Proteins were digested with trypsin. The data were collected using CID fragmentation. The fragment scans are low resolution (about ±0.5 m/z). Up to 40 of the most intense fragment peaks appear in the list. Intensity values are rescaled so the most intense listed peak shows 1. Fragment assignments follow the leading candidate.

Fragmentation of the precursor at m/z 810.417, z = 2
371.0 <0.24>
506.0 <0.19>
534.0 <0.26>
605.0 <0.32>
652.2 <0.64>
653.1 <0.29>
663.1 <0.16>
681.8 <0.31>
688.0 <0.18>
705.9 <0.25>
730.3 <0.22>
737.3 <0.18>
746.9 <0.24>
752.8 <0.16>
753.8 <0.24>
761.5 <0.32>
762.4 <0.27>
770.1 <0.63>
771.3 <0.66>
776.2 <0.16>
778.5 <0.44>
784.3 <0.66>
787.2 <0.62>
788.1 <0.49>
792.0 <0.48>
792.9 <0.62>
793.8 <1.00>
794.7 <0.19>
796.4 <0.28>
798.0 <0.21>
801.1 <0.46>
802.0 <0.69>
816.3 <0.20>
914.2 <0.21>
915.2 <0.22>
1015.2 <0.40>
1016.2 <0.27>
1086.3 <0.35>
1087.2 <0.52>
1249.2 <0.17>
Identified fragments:
652.2 y6
914.2 y8
1015.2 y9
1086.3 y10
1249.2 y11
681.8 y12++
730.3 y13++
371.0 b3
534.0 b4
605.0 b5
705.9 b6
737.3 b13++
688.0 b6-H2O
787.2 b7-H2O
506.0 a4
801.1 p-H2O++
653.1 y6 isotope
1016.2 y9 isotope
Ranked matches: {"C(cam)PLYATVYPTGIHK": "near certain"}
Molecular formula: C75H114N18O20S | Bonds covered: 8 of 13 | Measured neutral mass: 1618.819 Da | Peptide ends: one end was not made by the enzyme | Residues the ladder does not order: V7-Y8, P9-H13